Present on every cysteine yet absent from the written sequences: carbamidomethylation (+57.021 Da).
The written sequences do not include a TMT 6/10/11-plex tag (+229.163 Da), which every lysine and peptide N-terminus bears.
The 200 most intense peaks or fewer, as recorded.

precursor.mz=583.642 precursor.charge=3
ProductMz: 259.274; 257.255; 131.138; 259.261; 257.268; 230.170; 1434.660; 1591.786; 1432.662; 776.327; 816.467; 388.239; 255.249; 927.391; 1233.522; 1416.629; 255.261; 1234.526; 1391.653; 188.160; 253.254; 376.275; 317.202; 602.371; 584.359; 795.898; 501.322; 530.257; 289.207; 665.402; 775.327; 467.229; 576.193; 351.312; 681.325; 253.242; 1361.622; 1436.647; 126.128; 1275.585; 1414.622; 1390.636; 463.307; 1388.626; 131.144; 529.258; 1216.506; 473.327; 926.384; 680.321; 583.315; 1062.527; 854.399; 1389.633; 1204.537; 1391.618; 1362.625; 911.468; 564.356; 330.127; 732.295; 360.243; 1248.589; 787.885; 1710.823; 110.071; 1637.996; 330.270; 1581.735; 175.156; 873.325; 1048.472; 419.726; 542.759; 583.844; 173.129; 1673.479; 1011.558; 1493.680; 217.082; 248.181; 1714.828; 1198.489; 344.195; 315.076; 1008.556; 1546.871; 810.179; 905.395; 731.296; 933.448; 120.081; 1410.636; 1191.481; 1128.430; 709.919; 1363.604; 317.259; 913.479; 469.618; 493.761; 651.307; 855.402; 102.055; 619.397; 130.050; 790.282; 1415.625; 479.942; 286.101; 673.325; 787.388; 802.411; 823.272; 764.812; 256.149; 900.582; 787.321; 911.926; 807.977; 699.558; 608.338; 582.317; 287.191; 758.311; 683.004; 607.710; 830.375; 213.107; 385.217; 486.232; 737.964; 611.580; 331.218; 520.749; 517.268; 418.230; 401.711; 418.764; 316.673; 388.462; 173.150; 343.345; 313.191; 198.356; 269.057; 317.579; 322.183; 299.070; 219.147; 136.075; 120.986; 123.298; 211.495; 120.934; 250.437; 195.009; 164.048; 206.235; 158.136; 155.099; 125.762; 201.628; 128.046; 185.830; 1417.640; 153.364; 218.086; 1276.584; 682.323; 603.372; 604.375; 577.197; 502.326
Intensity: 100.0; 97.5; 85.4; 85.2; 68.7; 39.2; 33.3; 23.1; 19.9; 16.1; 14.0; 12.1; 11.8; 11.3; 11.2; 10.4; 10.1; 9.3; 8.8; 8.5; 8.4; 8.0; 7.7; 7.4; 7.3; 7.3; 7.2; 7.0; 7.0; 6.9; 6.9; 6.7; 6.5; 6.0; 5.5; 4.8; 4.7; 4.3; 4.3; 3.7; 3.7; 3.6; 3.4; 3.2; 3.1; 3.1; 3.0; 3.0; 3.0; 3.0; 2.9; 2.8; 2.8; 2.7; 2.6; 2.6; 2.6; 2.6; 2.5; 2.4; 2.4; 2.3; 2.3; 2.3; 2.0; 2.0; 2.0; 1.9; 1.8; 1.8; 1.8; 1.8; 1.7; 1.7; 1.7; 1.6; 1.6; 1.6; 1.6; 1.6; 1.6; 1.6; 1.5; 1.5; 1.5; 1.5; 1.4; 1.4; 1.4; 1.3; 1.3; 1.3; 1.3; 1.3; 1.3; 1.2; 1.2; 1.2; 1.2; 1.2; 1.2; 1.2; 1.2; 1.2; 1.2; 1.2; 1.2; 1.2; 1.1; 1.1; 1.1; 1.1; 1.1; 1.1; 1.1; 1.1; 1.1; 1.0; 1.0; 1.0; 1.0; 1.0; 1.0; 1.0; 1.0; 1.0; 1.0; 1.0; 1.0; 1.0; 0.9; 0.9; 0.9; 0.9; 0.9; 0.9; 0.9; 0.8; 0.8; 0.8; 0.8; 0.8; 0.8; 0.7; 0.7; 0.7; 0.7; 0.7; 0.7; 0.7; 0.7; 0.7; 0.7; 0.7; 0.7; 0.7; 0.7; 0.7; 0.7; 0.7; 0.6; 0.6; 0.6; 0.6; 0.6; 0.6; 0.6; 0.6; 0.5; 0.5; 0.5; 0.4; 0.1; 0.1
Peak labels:
376.275 → y1+
463.307 → y2+
564.356 → y3+
665.402 → y4+
802.411 → y5+
401.711 → y5++
933.448 → y6+
467.229 → y6++
1048.472 → y7+
1248.589 → y9+
317.202 → b1+
388.239 → b2+
501.322 → b3+
602.371 → b4+
816.467 → b6+
289.207 → a1+
360.243 → a2+
473.327 → a3+
230.170 → whole tag
126.128 → reporter
131.138 → reporter
131.144 → reporter
502.326 → b3+ 13C
603.372 → b4+ 13C
604.375 → b4+ 13C2
Candidate: SALTVDMDTTSK with a sodium ion in place of a proton (+21.982 Da); the site is not settled
Est. probability: 40%
Runners-up: -
Measured neutral mass: 1747.904 Da

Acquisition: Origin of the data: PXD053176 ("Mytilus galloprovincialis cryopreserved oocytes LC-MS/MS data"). Material from Mytilus galloprovincialis was analysed. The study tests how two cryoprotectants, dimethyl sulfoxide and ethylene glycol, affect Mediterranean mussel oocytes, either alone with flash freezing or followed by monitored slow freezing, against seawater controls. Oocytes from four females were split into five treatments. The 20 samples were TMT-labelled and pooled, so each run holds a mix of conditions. Sample details: material: oocytes; multiplexed conditions: seawater control, DMSO 1.5 M, ethylene glycol 1.5 M, each cryoprotectant with flash freezing or monitored slow freezing; fraction: 4. Protease for the digest: trypsin. The mass spectrometer used for acquisition was LTQ Orbitrap Elite.